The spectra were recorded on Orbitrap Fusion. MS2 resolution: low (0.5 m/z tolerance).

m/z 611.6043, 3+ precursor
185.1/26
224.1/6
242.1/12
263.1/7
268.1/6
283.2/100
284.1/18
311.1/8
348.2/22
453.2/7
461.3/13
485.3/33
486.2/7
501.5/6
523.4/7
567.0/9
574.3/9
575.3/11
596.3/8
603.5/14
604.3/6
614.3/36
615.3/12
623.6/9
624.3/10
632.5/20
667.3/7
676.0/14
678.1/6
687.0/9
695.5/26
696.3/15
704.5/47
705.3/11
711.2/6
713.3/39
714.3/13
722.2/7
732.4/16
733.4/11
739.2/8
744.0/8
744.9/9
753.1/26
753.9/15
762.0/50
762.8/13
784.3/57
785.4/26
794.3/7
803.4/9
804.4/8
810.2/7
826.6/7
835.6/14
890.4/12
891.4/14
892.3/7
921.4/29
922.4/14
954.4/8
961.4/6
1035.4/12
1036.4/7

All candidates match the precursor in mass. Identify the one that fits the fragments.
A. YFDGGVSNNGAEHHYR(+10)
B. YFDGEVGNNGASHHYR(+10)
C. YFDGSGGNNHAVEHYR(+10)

Selected: C, YFDGSGGNNHAVEHYR(+10). b and y ions that find a matching peak: 9 for A, 9 for B and 17 for C.

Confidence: very strong, 99%
Peak annotations: 185.1 (y1), 283.2 (a2), 311.1 (b2), 348.2 (y2), 461.3 (y7++), 485.3 (y3), 486.2 (y3 iso1), 575.3 (y9++), 596.3 (y4-H2O), 614.3 (y4), 615.3 (y4 iso1), 632.5 (y11++), 676.0 (y12++), 695.5 (y13-H2O++ or y5-H2O), 704.5 (y13++), 713.3 (y5), 714.3 (y5 iso1), 762.0 (y14++), 784.3 (y6), 785.4 (y6 iso1), 835.6 (y15++), 921.4 (y7), 922.4 (y7 iso1), 1035.4 (y8), 1036.4 (y8 iso1)